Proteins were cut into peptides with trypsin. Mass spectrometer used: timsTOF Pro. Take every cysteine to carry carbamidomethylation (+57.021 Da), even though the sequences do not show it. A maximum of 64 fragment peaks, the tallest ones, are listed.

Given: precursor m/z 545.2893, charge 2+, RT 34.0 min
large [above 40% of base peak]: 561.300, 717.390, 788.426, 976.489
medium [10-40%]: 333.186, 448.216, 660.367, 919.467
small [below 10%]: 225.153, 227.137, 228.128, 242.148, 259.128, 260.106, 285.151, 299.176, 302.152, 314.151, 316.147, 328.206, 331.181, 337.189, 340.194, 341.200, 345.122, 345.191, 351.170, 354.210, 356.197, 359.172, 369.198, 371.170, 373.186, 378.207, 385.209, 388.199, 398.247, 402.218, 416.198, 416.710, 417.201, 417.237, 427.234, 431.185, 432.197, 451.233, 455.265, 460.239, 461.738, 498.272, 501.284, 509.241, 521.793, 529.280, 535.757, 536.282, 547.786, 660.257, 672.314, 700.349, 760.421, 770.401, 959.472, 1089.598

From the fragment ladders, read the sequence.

Precursor neutral mass is 1088.564 Da (m/z 545.2893, charge state 2+).

Here is the y series, read from the C-terminus and starting from water plus a proton (19.018):
y? 333.186: +314.168 = a gap that fits K + W (order open)
y? 448.216: +115.030 = D
y? 561.300: +113.084 = L/I
y? 660.367: +99.067 = V
y? 717.390: +57.023 = G
y? 788.426: +71.036 = A
y? 919.467: +131.041 = M
y? 976.489: +57.022 = G
Between the last y ion and the whole peptide (MH+): 113.08 = L/I

b ladder from the N-terminus, baseline proton = 1.007:
b? 302.152: +301.145 = a gap (residues unknown)
b? 373.186: +71.034 = A
b? 529.280: +156.094 = a gap that fits R, or G + V (order open)

So far the sequence reads LGMAGVLD<314.168>, with masses in place of the unread parts. Read L as L or I.

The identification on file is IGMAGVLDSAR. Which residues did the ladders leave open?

314.168: SAR, 314.170 by calculation
The peptide's calculated mass is 1088.565 Da.

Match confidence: 99%
Fragment annotation:
m/z 717.390: y(7)
m/z 788.426: y(8)
m/z 561.300: y(5)
m/z 976.489: y(10)
m/z 333.186: y(3)
m/z 660.367: y(6)
m/z 919.467: y(9)
m/z 448.216: y(4)
m/z 260.106: int(GMA)
m/z 302.152: b(3)
m/z 373.186: b(4)
m/z 536.282: precursor-H2O++
m/z 431.185: y(4)-NH3
m/z 359.172: int(MAGV)
m/z 451.233: y(9)-H2O++
m/z 501.284: a(6)
m/z 385.209: int(GVLD)
m/z 460.239: y(9)++
m/z 529.280: b(6)